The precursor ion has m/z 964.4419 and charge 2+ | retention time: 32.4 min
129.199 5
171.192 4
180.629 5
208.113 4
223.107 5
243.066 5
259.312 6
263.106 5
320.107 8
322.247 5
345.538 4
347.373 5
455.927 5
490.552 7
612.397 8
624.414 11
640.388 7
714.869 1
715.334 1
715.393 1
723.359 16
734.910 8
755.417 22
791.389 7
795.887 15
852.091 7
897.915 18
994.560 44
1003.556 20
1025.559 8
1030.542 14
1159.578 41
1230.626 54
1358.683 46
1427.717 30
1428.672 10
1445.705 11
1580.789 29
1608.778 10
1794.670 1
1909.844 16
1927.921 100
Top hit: ANKRAVDFQEAQSYADD (confidence 99%)
Calculated monoisotopic mass: 1926.8708 Da; Error: -0.8 ppm; Intensity explained: 54%; Bonds covered: 9 of 16; Species: Homo sapiens; Measured neutral mass: 1926.869 Da; Order not fixed by the main ion series: A1-V6, F8-Q9, A15-D16
Identified fragments: 320.107 -> y3+ | 612.397 -> a6+ | 640.388 -> b6+ | 723.359 -> b13++ | 755.417 -> b7+ | 795.887 -> b14-H2O++ | 897.915 -> b16++ | 1030.542 -> b9+ | 1159.578 -> b10+ | 1230.626 -> b11+ | 1358.683 -> b12+ | 1427.717 -> b13-H2O+ | 1428.672 -> b13-NH3+ | 1445.705 -> b13+ | 1580.789 -> a14+ | 1608.778 -> b14+

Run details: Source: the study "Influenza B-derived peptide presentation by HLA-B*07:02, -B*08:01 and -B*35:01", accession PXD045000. Sampled organism(s): Homo sapiens. Sample conditions: strain: C1R.B*07:02; material: B-lymphoblastoid cells; genotype: transfected with HLA-B*07:02; treatment: uninfected; extract: HLA class I peptides immunopurified with W6/32 antibody; fraction: pool 2. The peptides under study were measured in the absence of a protease digestion step. Instrument | Q Exactive.